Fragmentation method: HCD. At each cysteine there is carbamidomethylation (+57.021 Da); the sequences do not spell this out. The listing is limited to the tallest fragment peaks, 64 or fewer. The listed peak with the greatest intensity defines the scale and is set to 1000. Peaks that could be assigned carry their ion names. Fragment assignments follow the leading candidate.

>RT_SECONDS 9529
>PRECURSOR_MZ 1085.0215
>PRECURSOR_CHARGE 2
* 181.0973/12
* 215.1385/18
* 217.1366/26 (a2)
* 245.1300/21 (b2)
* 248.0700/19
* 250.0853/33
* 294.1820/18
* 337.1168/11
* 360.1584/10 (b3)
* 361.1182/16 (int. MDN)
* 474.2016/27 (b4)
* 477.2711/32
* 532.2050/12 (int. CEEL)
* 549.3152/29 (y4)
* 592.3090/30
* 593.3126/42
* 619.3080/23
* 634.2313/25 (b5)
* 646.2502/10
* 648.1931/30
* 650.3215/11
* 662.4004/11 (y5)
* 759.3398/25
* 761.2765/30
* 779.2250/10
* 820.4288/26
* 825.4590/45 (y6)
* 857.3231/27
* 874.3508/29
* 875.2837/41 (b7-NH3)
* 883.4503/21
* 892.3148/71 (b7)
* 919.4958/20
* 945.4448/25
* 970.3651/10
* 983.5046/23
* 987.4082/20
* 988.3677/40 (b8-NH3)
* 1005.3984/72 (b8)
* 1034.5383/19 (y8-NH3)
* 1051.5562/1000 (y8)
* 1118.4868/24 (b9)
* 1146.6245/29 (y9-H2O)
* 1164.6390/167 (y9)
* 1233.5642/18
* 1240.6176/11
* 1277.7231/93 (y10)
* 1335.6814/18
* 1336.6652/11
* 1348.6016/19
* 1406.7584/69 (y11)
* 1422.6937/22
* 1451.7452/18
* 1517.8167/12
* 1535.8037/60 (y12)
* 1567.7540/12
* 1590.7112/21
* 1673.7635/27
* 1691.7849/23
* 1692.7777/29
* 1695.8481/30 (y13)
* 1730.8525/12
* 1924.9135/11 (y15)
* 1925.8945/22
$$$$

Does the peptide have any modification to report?
No, there is none to report.

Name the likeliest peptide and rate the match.
IMDNCEELIPEYLNFIR
Assignment confidence: 0.99

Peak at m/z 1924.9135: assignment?
The ion at m/z 1924.9135 is y15, corresponding to the last 15 residues (DNCEELIPEYLNFIR), charge 1+.